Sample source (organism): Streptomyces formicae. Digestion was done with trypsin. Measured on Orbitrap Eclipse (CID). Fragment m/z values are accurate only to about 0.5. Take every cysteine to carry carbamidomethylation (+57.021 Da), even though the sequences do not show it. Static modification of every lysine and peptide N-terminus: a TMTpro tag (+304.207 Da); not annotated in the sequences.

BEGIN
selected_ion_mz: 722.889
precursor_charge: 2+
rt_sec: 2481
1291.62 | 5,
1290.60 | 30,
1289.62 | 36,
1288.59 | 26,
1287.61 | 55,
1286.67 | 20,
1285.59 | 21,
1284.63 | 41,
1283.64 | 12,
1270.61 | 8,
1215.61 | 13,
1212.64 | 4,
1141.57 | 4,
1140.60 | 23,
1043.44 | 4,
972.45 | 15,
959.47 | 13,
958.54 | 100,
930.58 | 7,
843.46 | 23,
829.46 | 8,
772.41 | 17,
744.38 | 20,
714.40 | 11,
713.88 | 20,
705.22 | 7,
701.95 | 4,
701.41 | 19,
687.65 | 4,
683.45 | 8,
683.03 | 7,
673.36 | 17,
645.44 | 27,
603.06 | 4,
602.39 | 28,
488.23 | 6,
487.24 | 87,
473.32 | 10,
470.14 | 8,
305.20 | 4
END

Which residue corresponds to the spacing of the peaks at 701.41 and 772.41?
gap=71.00; residue=alanine (A); residue mass=71.04

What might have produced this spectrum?
  PAEVAGEPSQR [very strong]

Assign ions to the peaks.
487.24: y4 | 673.36: y6 | 744.38: y7 | 843.46: y8 | 972.45: y9 | 1043.44: y10 | 473.32: b2 | 602.39: b3 | 701.41: b4 | 772.41: b5 | 829.46: b6 | 958.54: b7 | 1270.61: b10 | 683.45: b4-H2O | 930.58: a7 | 713.88: parent-H2O 2+ | 488.23: y4 13C | 959.47: b7 13C

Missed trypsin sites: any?
Zero missed sites.

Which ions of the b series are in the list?
b2, b3, b4, b5, b6, b7 and b10.

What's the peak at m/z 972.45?
m/z 972.45 is labelled y9, which refers to the last 9 residues (EVAGEPSQR), charge 1+.

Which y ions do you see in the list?
y4, y6, y7, y8, y9 and y10.